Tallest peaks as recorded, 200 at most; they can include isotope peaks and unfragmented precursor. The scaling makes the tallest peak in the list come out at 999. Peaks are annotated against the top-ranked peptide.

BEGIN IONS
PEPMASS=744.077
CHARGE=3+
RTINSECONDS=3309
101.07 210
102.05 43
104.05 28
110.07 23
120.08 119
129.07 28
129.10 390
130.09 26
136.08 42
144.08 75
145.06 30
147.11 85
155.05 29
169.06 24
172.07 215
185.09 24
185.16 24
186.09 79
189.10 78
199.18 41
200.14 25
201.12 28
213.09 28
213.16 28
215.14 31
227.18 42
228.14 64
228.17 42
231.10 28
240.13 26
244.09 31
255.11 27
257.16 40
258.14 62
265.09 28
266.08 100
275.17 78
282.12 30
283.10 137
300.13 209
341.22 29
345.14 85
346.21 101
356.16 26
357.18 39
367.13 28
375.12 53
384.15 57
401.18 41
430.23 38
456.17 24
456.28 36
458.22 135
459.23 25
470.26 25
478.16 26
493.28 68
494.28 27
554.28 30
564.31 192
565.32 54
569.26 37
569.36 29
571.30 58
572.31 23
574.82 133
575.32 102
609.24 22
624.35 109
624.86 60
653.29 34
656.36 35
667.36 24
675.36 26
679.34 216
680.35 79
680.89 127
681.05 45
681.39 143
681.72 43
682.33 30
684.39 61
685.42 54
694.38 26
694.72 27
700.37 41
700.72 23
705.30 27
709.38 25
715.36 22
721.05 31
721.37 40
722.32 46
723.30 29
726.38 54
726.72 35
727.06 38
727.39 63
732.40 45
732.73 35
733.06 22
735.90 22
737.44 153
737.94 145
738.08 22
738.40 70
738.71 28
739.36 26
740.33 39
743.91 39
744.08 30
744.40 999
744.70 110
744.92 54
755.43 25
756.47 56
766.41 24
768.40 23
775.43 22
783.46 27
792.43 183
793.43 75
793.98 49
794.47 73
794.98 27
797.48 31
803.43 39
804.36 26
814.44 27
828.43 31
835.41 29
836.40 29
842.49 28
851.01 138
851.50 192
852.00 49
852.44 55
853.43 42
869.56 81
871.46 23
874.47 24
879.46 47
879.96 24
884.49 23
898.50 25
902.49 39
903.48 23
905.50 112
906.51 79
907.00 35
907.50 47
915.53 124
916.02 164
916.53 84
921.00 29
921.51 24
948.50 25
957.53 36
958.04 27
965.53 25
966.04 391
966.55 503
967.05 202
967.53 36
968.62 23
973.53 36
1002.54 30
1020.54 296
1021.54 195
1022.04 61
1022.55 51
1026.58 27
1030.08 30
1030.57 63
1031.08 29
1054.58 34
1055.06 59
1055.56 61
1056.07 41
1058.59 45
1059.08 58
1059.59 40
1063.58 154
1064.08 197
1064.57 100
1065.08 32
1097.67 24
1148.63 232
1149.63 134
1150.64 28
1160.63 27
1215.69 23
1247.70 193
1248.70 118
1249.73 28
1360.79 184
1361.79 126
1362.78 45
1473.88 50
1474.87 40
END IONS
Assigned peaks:
m/z 147.11: y1
m/z 275.17: y2
m/z 346.21: y3
m/z 493.28: y4
m/z 564.31: y5
m/z 679.34: y6
m/z 792.43: y7
m/z 905.50: y8
m/z 1020.54: y9
m/z 1148.63: y10
m/z 574.82: y10(2+)
m/z 1247.70: y11
m/z 624.35: y11(2+)
m/z 1360.79: y12
m/z 680.89: y12(2+)
m/z 1473.88: y13
m/z 737.44: y13(2+)
m/z 793.98: y14(2+)
m/z 851.01: y15(2+)
m/z 915.53: y16(2+)
m/z 966.04: y17(2+)
m/z 1030.08: y18(2+)
m/z 1058.59: y19(2+)
m/z 172.07: b2
m/z 300.13: b3
m/z 401.18: b4
m/z 129.10: y1-H2O
m/z 130.09: y1-NH3
m/z 257.16: y2-H2O
m/z 258.14: y2-NH3
m/z 1002.54: y9-H2O
m/z 842.49: y15-NH3(2+)
m/z 907.00: y16-NH3(2+)
m/z 957.53: y17-NH3(2+)
m/z 155.05: b2-NH3
m/z 282.12: b3-H2O
m/z 283.10: b3-NH3
m/z 384.15: b4-NH3
m/z 740.33: b7-NH3
m/z 144.08: a2
m/z 738.08: parent-H2O(3+)
m/z 738.40: parent-NH3(3+)
m/z 744.08: parent(3+)
m/z 185.16: int. IV-CO
m/z 186.09: int. GQ
m/z 199.18: int. LI-CO
m/z 200.14: int. NL-CO
m/z 213.09: int. TE-H2O
m/z 213.16: int. IV
m/z 227.18: int. LI
m/z 228.14: int. NL
m/z 228.17: int. VK
m/z 231.10: int. TE
m/z 244.09: int. EN
m/z 341.22: int. NLI
m/z 345.14: int. TEN
m/z 357.18: int. ENL
m/z 456.28: int. IVKD
m/z 458.22: int. TENL
m/z 470.26: int. ENLI
m/z 101.07: Q immonium
m/z 102.05: E immonium
m/z 120.08: F immonium
m/z 459.23: int. TENL+i
m/z 494.28: y4+i
m/z 565.32: y5+i
m/z 575.32: y10(2+)+i
m/z 624.86: y11(2+)+i
m/z 680.35: y6+i
m/z 681.39: y12(2+)+i
m/z 737.94: y13(2+)+i
m/z 793.43: y7+i
m/z 907.50: y16-NH3(2+)+i
m/z 916.02: y16(2+)+i
m/z 916.53: y16(2+)+2i
m/z 958.04: y17-NH3(2+)+i
m/z 966.55: y17(2+)+i
m/z 967.05: y17(2+)+2i
m/z 1021.54: y9+i
m/z 1022.55: y9+2i
m/z 1059.08: y19(2+)+i
m/z 1059.59: y19(2+)+2i
m/z 1149.63: y10+i
m/z 1150.64: y10+2i
m/z 1248.70: y11+i
m/z 1361.79: y12+i
m/z 1474.87: y13+i
Possible sequences:
1. NGQTENLIIVKDLLDAFAQK: 0.99
Modifications: none | Theoretical neutral mass: 2229.2005 Da | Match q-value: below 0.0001 | From protein: Isoleucine--tRNA ligase (ileS, B2UM84) | Neutral mass: 2229.209 Da

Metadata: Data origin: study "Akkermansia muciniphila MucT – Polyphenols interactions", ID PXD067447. Organism of origin: Akkermansia muciniphila ATCC BAA-835. Recorded for this sample: strain: MucT (ATCC BAA-835); material: cells; medium: basal medium; treatment: vehicle control; time: 21 h. The protein sample was treated with trypsin for digestion. Acquisition: HCD on Orbitrap Exploris 480.